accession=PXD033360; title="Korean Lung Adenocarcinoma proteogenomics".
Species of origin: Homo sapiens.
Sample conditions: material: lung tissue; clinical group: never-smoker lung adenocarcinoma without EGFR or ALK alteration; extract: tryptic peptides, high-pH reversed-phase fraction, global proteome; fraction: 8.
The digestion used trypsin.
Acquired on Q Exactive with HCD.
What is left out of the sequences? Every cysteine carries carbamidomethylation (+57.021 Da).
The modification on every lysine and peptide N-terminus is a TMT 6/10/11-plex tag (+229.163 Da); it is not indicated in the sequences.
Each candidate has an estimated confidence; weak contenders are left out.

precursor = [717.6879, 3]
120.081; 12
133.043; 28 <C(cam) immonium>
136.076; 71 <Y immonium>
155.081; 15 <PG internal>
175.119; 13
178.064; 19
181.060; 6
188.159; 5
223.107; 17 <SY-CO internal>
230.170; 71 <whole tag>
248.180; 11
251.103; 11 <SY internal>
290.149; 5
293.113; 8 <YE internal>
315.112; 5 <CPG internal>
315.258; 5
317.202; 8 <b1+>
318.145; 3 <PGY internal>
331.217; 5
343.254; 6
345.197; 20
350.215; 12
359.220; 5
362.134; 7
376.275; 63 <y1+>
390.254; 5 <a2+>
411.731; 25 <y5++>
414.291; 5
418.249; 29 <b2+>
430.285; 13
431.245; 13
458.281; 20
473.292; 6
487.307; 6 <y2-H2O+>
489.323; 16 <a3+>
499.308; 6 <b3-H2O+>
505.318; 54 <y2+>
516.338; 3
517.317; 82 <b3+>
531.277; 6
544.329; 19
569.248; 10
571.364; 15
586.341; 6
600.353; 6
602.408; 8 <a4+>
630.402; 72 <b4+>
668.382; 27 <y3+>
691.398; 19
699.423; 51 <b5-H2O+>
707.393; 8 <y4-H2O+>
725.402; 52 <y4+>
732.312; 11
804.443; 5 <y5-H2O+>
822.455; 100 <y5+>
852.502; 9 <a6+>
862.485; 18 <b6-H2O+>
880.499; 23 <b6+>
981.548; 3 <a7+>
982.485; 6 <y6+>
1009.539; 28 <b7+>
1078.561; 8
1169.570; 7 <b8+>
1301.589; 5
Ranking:
#1 STVISYECCPGYEK [0.99]
Modified residues: only the fixed ones; Molecular formula: C88[13C]8H149N19[15N]2O30S2; Calculated mass: 2150.0430 Da; Error: -0.5 ppm; Intensity explained: 76%; Cleavages seen: 12 of 13; Taxon: Homo sapiens; Neutral mass: 2150.042 Da; Residues the ladder does not order: S5-Y6